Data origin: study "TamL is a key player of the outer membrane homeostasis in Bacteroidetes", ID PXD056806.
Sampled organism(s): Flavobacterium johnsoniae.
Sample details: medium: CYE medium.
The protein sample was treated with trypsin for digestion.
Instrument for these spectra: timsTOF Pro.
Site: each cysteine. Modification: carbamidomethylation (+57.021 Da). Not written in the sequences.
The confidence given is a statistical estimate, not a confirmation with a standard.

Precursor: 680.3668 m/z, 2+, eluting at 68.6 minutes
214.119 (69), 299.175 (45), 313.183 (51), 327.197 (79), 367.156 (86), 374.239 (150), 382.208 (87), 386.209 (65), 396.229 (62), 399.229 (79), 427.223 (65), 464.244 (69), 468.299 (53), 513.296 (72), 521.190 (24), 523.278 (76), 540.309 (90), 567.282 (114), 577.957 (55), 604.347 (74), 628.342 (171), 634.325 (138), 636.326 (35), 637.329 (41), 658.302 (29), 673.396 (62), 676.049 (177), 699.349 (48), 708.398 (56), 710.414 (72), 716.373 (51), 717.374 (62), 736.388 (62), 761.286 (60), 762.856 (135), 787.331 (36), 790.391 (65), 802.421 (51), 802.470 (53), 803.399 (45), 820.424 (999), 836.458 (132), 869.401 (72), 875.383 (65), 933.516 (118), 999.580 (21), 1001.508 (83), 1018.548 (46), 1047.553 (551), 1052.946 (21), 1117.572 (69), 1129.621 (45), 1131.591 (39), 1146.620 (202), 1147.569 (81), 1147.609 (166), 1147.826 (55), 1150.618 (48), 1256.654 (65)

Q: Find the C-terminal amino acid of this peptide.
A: K (lysine).

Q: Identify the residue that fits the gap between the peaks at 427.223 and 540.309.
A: The interval measures 113.086 and matches leucine or isoleucine (L/I), residue mass 113.084.

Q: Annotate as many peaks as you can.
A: 374.239 is y3 | 634.325 is y5 | 820.424 is y7 | 933.516 is y8 | 1047.553 is y9 | 1146.620 is y10 | 214.119 is b2 | 313.183 is b3 | 427.223 is b4 | 540.309 is b5 | 716.373 is y6-NH3 | 802.421 is y7-H2O | 803.399 is y7-NH3 | 523.278 is b5-NH3 | 708.398 is b7-H2O

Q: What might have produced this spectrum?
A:
1. NVVNLSVMENLK (confidence 99%)

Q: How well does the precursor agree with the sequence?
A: The computed m/z is 680.3687; the error is therefore -2.7 ppm.

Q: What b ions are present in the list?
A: b2, b3, b4 and b5.